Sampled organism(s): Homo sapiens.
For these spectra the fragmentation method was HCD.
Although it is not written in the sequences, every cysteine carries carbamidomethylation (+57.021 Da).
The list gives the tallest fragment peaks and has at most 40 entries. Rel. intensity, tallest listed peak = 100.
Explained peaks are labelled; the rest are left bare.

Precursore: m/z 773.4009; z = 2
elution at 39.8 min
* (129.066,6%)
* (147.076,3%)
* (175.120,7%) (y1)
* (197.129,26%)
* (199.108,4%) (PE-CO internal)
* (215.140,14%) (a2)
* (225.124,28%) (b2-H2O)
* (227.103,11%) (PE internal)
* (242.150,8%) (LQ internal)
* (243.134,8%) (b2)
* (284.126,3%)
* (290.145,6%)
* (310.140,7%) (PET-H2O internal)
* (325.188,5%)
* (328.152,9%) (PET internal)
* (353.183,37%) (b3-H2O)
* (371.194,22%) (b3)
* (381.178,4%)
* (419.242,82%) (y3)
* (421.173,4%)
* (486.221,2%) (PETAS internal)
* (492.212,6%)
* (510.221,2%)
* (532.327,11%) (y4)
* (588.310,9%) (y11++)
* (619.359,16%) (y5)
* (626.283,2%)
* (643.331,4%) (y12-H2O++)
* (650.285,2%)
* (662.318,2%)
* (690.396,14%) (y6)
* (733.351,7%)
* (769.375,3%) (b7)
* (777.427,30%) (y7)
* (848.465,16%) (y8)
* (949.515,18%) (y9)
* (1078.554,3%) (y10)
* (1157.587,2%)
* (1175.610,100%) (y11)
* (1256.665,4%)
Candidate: ELQPETASASIPFR (confident)
PTMs: none | Source protein: Protocadherin alpha-9 (PCDHA9, Q9Y5H5) | Taxon: Homo sapiens | Neutral mass: 1544.787 Da